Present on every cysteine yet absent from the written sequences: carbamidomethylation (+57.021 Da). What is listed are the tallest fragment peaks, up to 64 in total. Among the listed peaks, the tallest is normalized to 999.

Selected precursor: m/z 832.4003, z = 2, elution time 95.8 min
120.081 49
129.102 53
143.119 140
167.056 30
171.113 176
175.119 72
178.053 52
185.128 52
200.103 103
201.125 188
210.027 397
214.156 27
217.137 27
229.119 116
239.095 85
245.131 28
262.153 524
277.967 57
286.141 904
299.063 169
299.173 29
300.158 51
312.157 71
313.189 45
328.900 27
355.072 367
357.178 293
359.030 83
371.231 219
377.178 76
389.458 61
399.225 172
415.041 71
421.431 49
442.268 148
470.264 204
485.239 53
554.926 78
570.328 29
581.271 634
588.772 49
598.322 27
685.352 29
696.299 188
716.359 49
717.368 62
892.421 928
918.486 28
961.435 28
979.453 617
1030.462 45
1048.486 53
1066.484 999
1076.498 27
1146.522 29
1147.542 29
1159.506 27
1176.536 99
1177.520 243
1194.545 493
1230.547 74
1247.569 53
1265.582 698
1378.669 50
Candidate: GLDIAQSSPVDGFDSR
Estimated probability: 0.99
Modified residues: none; Error: +0.7 ppm; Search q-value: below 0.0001
Annotation: 120.081: imm. F; 143.119: a2; 171.113: b2; 175.119: y1; 185.128: int(IA); 200.103: int(AQ); 201.125: int(LD-CO); 229.119: int(LD); 262.153: y2; 286.141: b3; 300.158: int(DIA); 312.157: int(PVD); 313.189: int(IAQ); 371.231: a4; 377.178: y3; 399.225: b4; 442.268: a5; 470.264: b5; 570.328: a6; 581.271: y5; 588.772: y11-H2O(2+); 598.322: b6; 685.352: b7; 696.299: y6; 892.421: y8; 961.435: y9-H2O; 979.453: y9; 1066.484: y10; 1176.536: y11-H2O; 1177.520: y11-NH3; 1194.545: y11; 1247.569: y12-H2O; 1265.582: y12; 1378.669: y13

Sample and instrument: The sample was digested using trypsin. Note that the instrument was Q Exactive.